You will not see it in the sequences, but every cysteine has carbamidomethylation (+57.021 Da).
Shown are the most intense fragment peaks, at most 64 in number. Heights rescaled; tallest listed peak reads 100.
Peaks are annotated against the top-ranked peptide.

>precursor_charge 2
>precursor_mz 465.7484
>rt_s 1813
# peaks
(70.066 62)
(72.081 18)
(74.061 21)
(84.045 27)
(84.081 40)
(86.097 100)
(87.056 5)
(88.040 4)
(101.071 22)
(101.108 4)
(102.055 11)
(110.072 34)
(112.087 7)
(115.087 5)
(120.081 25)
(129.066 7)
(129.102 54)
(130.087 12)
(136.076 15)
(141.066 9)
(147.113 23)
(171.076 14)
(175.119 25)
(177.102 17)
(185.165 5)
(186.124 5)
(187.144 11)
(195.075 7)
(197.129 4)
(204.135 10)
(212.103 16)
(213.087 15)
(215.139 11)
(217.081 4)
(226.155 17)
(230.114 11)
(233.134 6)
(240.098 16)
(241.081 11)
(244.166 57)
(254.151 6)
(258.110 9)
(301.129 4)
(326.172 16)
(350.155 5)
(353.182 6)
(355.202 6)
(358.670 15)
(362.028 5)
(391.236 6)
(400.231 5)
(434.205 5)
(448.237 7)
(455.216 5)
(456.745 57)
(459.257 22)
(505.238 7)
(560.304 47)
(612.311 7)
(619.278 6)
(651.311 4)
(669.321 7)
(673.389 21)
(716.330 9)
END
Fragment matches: y1 +K 147.11, y2 +P 244.17, y4 +SQ 459.26, y5 +T 560.30, y6 +I 673.39, b2 +QE 258.11, y1-H2O 129.10, y1-NH3 130.09, y2-H2O 226.16, y3-NH3 355.20, b2-H2O 240.10, b2-NH3 241.08, b3-H2O 353.18, b4-NH3 455.22, b6-H2O 669.32, a1 101.07, a2 230.11, prec-H2O++ 456.75, int(IT-CO) 187.14, int(IT-H2O) 197.13, int(IT) 215.14, immonium P 70.07, immonium T 74.06, immonium E-H2O 84.05, immonium K-NH3 84.08, immonium L/I 86.10, immonium K 101.11, immonium E 102.06
Best candidate: QEITSQPK (confidence 99%)
Formula: C39H67N11O15
Error: +0.5 ppm
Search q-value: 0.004
Precursor neutral mass: 929.482 Da
Residues the ladder does not order: Q1-E2, S5-Q6

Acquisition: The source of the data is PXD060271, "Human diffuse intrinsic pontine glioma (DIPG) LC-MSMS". Species: Homo sapiens. Conditions of this sample: material: cells; extract: anti-Flag immunoprecipitation. Cleaved with trypsin. Spectra were acquired by HCD fragmentation; the instrument was Q Exactive HF.